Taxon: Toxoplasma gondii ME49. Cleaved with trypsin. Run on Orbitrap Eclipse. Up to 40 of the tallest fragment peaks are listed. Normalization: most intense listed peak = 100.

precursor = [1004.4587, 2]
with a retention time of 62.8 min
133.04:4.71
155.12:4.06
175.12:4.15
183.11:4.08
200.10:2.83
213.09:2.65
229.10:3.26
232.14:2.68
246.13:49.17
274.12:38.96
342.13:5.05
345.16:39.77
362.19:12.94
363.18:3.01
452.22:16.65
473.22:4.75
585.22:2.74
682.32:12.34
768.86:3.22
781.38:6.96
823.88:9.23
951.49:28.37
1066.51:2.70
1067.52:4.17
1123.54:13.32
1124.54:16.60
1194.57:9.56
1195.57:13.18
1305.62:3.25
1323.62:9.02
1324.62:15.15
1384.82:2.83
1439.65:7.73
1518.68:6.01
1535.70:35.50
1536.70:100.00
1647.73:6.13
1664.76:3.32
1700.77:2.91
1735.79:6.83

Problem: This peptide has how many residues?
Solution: Length: 19 residues.

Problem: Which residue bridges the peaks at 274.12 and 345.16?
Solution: For a gap of 71.04, the match is alanine (A), with residue mass 71.04.

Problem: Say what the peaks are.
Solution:
175.12  y1
232.14  y2
452.22  y4
682.32  y6
781.38  y7
951.49  y9
1066.51  y10
1123.54  y11
1194.57  y12
1323.62  y13
1535.70  y15
274.12  b2
345.16  b3
473.22  b4
1518.68  y15-NH3
823.88  y16-NH3++
133.04  a1
246.13  a2
200.10  int. AQ
213.09  int. PD
342.13  int. PDE
585.22  int. PDEAGD
1124.54  y11 isotope
1195.57  y12 isotope

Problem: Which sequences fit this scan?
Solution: C(cam)LAQPDEAGDGLVTEGYGR [almost certain, 99%]

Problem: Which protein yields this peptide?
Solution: C2 domain-containing protein (TGME49_203240, S8GE76), residues 74 to 92.

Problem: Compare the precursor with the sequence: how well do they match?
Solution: Against the calculated m/z of 1004.4575, the error is +1.2 ppm.